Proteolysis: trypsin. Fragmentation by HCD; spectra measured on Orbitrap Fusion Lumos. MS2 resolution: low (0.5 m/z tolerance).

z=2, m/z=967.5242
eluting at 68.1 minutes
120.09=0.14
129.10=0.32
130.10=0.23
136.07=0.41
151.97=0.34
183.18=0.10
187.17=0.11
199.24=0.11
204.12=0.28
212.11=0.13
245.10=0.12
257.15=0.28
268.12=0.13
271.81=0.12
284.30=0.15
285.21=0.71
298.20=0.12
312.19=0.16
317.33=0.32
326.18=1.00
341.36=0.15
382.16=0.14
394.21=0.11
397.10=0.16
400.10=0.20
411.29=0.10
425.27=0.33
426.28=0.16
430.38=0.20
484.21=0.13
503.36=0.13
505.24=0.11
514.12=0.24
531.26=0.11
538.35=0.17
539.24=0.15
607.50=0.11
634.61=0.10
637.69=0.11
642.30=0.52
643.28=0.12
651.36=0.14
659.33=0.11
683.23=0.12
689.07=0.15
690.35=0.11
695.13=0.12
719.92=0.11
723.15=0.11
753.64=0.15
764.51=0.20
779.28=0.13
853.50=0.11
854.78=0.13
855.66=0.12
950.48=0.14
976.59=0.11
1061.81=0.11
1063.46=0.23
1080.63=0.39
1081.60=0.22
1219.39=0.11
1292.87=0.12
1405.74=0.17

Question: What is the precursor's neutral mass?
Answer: The value is 1933.034 Da, the product of (m/z − 1.00728) and 2.

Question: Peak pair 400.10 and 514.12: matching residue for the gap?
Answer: The residue matching the gap of 114.02 is asparagine (N), residue mass 114.04.

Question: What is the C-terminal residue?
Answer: The residue is lysine (K).

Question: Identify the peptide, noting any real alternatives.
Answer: HFDNQPIDLPLDVLLGK
Reliability: 99%

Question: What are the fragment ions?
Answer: imm. F at 120.09, y(1)-H2O at 129.10, y(2)-NH3 at 187.17, y(2) at 204.12, a(2) at 257.15, b(2) at 285.21, y(3) at 317.33, b(3)-H2O at 382.16, b(3) at 400.10, y(4) at 430.38, b(4) at 514.12, b(5) at 642.30, b(5) 13C at 643.28, b(8)-NH3 at 950.48, b(9)-NH3 at 1063.46, b(9) at 1080.63, b(9) 13C at 1081.60, y(12) at 1292.87, b(12) at 1405.74

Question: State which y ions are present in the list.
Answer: y2, y3, y4 and y12.

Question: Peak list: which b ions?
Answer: b2, b3, b4, b5, b9 and b12.

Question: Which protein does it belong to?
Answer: Phosphoribosylformylglycinamidine synthase (purL, Q8XA46), residues 592 to 608.